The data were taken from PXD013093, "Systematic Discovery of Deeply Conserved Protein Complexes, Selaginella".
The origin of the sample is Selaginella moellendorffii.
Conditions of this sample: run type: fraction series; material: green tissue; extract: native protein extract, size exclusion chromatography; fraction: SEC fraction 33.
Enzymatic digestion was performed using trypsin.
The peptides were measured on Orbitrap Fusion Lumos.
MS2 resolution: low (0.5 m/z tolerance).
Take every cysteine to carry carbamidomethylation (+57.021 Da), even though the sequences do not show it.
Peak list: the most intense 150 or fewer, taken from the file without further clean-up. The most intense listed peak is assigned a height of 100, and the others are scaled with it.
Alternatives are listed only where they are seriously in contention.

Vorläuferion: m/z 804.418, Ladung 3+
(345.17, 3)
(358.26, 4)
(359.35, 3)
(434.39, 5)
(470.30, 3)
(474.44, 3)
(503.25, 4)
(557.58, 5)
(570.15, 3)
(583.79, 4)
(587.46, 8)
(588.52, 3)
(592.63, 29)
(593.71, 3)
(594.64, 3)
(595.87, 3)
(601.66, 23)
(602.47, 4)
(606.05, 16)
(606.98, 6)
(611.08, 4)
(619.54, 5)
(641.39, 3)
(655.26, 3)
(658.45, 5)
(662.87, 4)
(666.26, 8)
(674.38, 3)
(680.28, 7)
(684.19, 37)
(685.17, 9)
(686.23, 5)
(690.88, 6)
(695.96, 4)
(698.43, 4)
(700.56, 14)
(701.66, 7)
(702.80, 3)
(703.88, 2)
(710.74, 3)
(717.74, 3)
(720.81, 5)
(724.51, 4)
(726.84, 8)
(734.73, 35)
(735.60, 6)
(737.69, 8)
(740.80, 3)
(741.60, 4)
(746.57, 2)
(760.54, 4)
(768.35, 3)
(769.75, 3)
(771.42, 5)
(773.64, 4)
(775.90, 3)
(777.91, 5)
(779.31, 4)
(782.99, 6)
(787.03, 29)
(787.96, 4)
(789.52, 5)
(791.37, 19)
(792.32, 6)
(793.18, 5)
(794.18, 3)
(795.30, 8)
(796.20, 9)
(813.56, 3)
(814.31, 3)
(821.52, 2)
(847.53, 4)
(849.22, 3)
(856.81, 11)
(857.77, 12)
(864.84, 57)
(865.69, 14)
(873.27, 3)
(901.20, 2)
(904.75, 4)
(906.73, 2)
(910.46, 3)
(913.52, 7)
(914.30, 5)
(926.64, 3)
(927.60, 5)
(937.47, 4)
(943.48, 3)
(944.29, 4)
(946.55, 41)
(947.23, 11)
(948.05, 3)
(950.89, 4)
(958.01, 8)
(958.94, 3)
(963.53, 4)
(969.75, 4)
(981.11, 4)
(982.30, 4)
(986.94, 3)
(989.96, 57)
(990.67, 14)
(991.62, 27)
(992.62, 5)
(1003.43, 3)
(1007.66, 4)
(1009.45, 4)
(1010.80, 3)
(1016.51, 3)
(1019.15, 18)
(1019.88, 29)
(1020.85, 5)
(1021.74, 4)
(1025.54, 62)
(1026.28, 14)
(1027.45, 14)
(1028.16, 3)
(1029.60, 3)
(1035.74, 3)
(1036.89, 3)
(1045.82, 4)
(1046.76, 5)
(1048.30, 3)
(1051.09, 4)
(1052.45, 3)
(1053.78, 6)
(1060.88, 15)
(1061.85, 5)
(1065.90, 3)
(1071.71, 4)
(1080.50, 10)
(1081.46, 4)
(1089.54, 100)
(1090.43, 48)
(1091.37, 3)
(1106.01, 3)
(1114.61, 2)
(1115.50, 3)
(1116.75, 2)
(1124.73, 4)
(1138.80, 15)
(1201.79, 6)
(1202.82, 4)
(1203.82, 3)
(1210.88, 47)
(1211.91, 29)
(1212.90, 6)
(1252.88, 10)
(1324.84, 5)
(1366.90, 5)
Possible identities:
- SFGAASYFLTRPEGNILIDSPR (almost certain)
Formula: C109H167N29O33
Theoretical neutral mass: 2410.2281 Da
Cleavages seen: 11 of 21
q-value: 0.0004
Order not shown by the fragments: S1-F2, S6-Y7, F8-L9, P12-G14, N15-I16, D19-R22
Peak labels: 474.44 y4; 587.46 y5; 700.56 y6; 927.60 y8; 1210.88 y11; 606.05 y11^2+; 1366.90 y12; 734.73 y13^2+; 864.84 y15^2+; 989.96 y17^2+; 1060.88 y19^2+; 1089.54 y20^2+; 434.39 b5; 1201.79 b11; 601.66 b11^2+; 856.81 b16^2+; 592.63 b11-H2O^2+; 791.37 y14^2+ or b15-H2O^2+; 588.52 y5 isotope; 701.66 y6 isotope; 1202.82 b11 isotope; 1211.91 y11 isotope